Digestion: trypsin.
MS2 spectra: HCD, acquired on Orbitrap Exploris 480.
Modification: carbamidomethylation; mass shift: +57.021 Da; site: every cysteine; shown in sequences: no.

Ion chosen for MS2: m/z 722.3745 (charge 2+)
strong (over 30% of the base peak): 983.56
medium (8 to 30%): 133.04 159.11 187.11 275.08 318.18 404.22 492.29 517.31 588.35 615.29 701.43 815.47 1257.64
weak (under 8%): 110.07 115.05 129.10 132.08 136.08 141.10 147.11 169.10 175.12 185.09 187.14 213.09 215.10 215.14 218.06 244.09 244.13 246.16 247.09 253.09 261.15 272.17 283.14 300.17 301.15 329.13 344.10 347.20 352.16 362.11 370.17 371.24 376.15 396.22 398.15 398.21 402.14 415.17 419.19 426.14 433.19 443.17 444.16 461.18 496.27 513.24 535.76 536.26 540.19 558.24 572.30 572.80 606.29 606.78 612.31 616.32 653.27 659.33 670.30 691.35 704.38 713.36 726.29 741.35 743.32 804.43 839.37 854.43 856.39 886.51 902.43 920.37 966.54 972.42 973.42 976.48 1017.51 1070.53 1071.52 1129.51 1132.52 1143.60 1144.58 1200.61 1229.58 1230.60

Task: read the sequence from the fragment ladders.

With m/z 722.3745 and charge 2+, the precursor has a neutral mass of 1442.734 Da.

y ladder as read from the C-terminus, with water plus a proton (19.018) as the base:
y1 175.12: +156.10 = R
y2 246.16: +71.04 = A
y3 347.20: +101.04 = T
y4 404.22: +57.02 = G
y5 517.31: +113.09 = L/I
y6 588.35: +71.04 = A
y7 701.43: +113.08 = L/I
y8 815.47: +114.04 = N
y9 886.51: +71.04 = A
y10 983.56: +97.05 = P
y11 1143.60: +160.04 = C(+57.02)
y12 1200.61: +57.01 = G
y13 1257.64: +57.03 = G
Final y -> MH+: 186.10 = maybe S + V; order not shown

b ladder, read from the N-terminal end, beginning with a proton (1.007):
b2 187.11: +186.10 = maybe S + V; order not shown
b3 244.13: +57.02 = G
b4 301.15: +57.02 = G
b5 461.18: +160.03 = C(+57.02)
b6 558.24: +97.06 = P
b8 743.32: +185.08 = maybe A + N, or G + Q; order not shown
b9 856.39: +113.07 = L/I

Partial sequence: <gap 186.10>GGCPANLALGTAR. L stands for leucine or isoleucine, which have the same mass.

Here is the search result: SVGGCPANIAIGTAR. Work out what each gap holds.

SV weighs 186.100, for the gap of 186.10.
Calculated mass 1442.730 Da; observed 1442.734 Da.

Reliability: 99%
Peak identities: 983.56 -> y10, 588.35 -> y6, 159.11 -> a2, 187.11 -> b2, 1257.64 -> y13, 404.22 -> y4, 275.08 -> internal GGC, 133.04 -> C(cam) immonium, 815.47 -> y8, 492.29 -> y10++, 701.43 -> y7, 517.31 -> y5, 461.18 -> b5, 443.17 -> b5-H2O, 886.51 -> y9, 283.14 -> b4-H2O, 572.30 -> y11++, 175.12 -> y1, 433.19 -> a5, 301.15 -> b4, 1143.60 -> y11, 1200.61 -> y12, 169.10 -> b2-H2O, 244.13 -> b3, 856.39 -> b9, 329.13 -> internal CPA, 396.22 -> internal PANI, 246.16 -> y2, 347.20 -> y3, 115.05 -> internal GG, 966.54 -> y10-NH3, 218.06 -> internal GC, 713.36 -> precursor-H2O++, 743.32 -> b8, 839.37 -> b9-NH3, 726.29 -> b8-NH3, 558.24 -> b6
Looks chimeric with: DVPDYIEVDHNK/2 at m/z 722.34, with 147.11 -> y1, 215.10 -> b2, 261.15 -> y2, 398.21 -> y3, 513.24 -> y4, 612.31 -> y5, 741.35 -> y6, 854.43 -> y7, 1229.58 -> y10